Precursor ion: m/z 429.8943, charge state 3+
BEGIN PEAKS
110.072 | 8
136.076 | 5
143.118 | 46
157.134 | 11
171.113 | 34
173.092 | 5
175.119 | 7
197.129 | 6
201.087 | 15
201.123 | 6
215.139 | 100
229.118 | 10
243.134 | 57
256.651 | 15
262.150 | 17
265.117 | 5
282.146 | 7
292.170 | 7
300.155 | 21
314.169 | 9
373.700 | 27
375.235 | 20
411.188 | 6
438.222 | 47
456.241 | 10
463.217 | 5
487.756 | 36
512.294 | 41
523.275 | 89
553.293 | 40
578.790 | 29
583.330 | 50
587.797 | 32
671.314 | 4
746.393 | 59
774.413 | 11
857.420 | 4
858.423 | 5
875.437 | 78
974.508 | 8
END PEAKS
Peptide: LEAVEYAHISR (0.99)
Modifications: none
Molecular formula: C57H90N16O18
Cleavages seen: 10 of 10
Observed mass: 1286.661 Da
Matched peaks:
110.07: immonium H
136.08: immonium Y
143.12: internal-AV-CO
171.11: internal-AV
173.09: internal-EA-CO
175.12: y1
201.09: internal-EA
201.12: internal-IS
215.14: a2
229.12: internal-VE
243.13: b2
256.65: y4 2+
262.15: y2
282.15: internal-EAV-H2O
292.17: y5 2+
300.16: internal-EAV
314.17: b3
373.70: y6 2+
375.24: y3
438.22: y7 2+
463.22: internal-AVEY
487.76: y8 2+
512.29: y4
523.28: y9 2+
578.79: y10-H2O 2+
583.33: y5
587.80: y10 2+
746.39: y6
857.42: y7-H2O
875.44: y7
974.51: y8

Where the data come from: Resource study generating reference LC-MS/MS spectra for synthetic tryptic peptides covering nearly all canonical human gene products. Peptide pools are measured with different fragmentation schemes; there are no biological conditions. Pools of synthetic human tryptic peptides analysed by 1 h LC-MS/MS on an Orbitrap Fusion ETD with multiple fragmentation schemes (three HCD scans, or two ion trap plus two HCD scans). Conditions of this sample: run type: standard. Ion dissociation was performed by HCD. The sample consists of synthetic peptides.